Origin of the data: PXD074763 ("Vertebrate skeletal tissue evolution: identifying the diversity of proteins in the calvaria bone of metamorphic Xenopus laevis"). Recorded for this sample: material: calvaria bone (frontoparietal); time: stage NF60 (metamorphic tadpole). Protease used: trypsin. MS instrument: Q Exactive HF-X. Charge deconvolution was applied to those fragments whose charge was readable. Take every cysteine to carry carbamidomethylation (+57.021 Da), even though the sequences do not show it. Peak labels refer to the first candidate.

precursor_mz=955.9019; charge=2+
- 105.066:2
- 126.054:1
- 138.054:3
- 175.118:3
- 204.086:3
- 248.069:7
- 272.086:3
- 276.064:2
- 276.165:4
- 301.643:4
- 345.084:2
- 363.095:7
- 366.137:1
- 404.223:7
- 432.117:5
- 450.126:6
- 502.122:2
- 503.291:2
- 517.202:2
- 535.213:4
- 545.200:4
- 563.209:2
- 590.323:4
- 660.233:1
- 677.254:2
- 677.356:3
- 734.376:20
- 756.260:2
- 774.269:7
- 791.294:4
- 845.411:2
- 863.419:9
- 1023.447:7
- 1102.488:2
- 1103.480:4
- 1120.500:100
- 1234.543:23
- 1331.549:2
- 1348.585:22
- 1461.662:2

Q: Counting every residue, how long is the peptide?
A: Residue count: 17.

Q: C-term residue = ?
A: It is arginine (R).

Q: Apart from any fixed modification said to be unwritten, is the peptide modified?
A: No modification to report.

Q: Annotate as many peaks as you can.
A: 175.118: y1; 248.069: b2; 276.064: internal CD; 276.165: y2; 345.084: b3-H2O; 363.095: b3; 404.223: y3; 432.117: b4-H2O; 450.126: b4; 503.291: y4; 535.213: a5; 545.200: b5-H2O; 563.209: b5; 590.323: y5; 677.254: b6; 677.356: y6; 734.376: y7; 774.269: b7-NH3; 791.294: b7; 845.411: y8-H2O; 863.419: y8; 1023.447: y9; 1102.488: y10-H2O; 1103.480: y10-NH3; 1120.500: y10; 1234.543: y11; 1331.549: y12-NH3; 1348.585: y12; 1461.662: y13

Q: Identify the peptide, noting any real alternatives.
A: SCDSLNNPCEGSSVQTR [99%]